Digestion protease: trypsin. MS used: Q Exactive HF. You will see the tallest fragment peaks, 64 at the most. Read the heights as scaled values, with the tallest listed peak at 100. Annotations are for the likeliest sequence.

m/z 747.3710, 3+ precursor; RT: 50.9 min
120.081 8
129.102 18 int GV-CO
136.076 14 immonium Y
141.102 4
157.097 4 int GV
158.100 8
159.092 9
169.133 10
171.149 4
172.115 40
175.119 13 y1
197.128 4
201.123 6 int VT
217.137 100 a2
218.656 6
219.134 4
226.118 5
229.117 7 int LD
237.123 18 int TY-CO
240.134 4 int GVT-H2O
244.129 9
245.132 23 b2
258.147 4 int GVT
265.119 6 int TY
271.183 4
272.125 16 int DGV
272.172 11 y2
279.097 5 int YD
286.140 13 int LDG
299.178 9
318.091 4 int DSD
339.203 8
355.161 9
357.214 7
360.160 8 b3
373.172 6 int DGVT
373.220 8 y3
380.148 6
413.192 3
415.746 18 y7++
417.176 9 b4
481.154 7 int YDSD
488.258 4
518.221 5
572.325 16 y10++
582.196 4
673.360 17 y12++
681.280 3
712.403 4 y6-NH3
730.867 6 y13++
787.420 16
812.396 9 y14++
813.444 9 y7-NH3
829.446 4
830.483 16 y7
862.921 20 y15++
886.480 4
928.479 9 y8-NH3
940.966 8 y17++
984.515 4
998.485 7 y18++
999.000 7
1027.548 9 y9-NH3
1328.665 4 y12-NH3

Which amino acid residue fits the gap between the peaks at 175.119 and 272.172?
Measured gap 97.053 versus residue mass 97.053: a match to proline (P).

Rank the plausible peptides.
1. MLDGVTYDSDVVDTTVRTPR (0.90)

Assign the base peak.
At m/z 217.137 the ion is a2, which denotes the first 2 residues (ML), charge 1+, minus CO.